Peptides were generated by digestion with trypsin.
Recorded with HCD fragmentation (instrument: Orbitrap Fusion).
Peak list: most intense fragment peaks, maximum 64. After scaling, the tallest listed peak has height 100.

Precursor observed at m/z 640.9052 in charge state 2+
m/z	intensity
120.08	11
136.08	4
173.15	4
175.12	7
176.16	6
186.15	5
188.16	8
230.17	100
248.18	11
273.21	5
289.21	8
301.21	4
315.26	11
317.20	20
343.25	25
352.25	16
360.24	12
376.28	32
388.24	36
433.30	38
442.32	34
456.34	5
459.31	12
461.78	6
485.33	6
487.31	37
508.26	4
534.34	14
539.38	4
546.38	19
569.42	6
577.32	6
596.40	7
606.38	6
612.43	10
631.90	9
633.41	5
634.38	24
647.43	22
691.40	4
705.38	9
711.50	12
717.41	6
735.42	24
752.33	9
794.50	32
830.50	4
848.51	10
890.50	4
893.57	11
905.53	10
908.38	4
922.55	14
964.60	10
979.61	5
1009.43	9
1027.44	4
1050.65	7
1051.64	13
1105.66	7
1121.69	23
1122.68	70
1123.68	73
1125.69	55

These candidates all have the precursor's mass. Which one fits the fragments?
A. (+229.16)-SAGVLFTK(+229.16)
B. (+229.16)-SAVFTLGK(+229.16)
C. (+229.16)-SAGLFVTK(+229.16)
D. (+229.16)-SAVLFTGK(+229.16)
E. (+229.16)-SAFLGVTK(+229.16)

It is B, (+229.16)-SAVFTLGK(+229.16). The b and y ion matches total 6 for A, 14 for B, 6 for C, 11 for D and 7 for E.

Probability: 99%
Ion assignments:
  376.28 y1
  433.30 y2
  546.38 y3
  647.43 y4
  794.50 y5
  893.57 y6
  964.60 y7
  317.20 b1
  388.24 b2
  487.31 b3
  634.38 b4
  735.42 b5
  848.51 b6
  905.53 b7
  717.41 b5-H2O
  830.50 b6-H2O
  289.21 a1
  360.24 a2
  459.31 a3
  606.38 a4
  631.90 precursor-H2O²⁺
  120.08 F immonium
  230.17 tag ion